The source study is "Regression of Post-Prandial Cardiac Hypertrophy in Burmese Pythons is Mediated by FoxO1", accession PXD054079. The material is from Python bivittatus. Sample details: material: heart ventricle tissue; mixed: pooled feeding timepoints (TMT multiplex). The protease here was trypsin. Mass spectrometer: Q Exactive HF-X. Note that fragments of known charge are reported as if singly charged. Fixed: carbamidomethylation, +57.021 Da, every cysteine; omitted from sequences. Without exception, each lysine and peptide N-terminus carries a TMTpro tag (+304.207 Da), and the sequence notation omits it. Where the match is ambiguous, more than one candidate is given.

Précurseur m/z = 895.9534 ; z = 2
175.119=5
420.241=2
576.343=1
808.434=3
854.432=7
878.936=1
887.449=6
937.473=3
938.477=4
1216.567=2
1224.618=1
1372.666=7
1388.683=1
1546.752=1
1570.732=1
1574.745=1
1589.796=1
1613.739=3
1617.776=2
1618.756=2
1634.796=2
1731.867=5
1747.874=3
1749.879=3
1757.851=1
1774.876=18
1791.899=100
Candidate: DRYDELGAYGTAR (90%)
Molecular formula: C71[13C]7H120N20[15N]2O26
Calculated mass: 1789.8920 Da
Mass error: +0.2 ppm
Explained intensity: 11%
Cleavages seen: 6 of 12
Taxon: Python bivittatus
Precursor neutral mass: 1789.892 Da
Order not shown by the fragments: Y3-D4, L6-A8, Y9-A12
Assignments: y1 (175.12), b1 (420.24), b2 (576.34), y8 (808.43), b4 (854.43), y9 (937.47), b8 (1224.62)